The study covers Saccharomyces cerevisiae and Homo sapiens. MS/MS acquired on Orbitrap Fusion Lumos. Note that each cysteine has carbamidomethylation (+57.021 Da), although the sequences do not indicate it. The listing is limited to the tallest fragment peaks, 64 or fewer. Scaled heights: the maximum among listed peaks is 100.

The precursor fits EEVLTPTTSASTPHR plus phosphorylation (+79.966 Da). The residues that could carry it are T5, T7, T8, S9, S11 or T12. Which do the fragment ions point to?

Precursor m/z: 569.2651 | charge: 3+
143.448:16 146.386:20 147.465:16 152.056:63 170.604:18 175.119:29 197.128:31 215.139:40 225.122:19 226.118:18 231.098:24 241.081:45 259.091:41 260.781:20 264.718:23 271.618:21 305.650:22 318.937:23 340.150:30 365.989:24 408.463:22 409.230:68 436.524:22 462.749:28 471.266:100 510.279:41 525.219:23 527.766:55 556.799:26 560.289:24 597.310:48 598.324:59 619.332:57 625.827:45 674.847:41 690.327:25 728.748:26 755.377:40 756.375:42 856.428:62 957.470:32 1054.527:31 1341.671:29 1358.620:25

y10(2+) at 527.766, y9 at 957.470 and y10 at 1054.527 can be explained by T5 but not by T7. The ions y10(2+) at 527.766, y8 at 856.428 and y9 at 957.470 fit T5 and not T8. A modification at T5 accounts for y10(2+) at 527.766, y7 at 755.377 and y8 at 856.428, whereas one at S9 does not. Position of the modification: T5. Written out: EEVLT(+79.97)PTTSASTPHR.

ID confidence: 0.99
Explained peaks:
175.119,y1
231.098,a2
241.081,b2-H2O
259.091,b2
340.150,b3-H2O
409.230,y3
510.279,y4
527.766,y10(2+)
597.310,y5
625.827,y12-H3PO4(2+)
755.377,y7
856.428,y8
957.470,y9
1054.527,y10